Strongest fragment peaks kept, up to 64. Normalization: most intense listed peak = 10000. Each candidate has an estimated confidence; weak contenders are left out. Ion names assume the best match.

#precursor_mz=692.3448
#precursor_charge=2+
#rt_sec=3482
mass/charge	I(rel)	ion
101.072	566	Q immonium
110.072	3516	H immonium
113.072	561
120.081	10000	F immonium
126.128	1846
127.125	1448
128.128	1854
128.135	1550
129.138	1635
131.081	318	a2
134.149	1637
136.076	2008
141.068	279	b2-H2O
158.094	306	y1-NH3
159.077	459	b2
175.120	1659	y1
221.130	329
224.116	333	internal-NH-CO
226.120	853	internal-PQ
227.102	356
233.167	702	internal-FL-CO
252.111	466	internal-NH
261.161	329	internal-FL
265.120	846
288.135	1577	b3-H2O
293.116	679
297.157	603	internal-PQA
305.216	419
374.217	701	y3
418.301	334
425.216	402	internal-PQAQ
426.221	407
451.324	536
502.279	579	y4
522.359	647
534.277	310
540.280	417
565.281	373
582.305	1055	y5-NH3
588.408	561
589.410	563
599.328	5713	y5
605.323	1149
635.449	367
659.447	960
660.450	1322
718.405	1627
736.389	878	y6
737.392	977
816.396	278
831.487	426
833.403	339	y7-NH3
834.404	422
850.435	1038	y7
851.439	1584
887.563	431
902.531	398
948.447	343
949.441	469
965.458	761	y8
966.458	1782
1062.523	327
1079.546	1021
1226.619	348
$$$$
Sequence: GTFLDNHPQAQR (0.99)
Chemical formula: C59H90N20O19
Precursor mass error: +4.3 ppm
Explained intensity: 50%
Bonds covered: 8 of 11
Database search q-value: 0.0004
Organism: Mus musculus

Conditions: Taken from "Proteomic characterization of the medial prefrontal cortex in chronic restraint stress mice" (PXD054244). The specimen is from Mus musculus. The sample: material: medial prefrontal cortex. Proteins were cut into peptides with trypsin. Spectrometer: Orbitrap Fusion Lumos.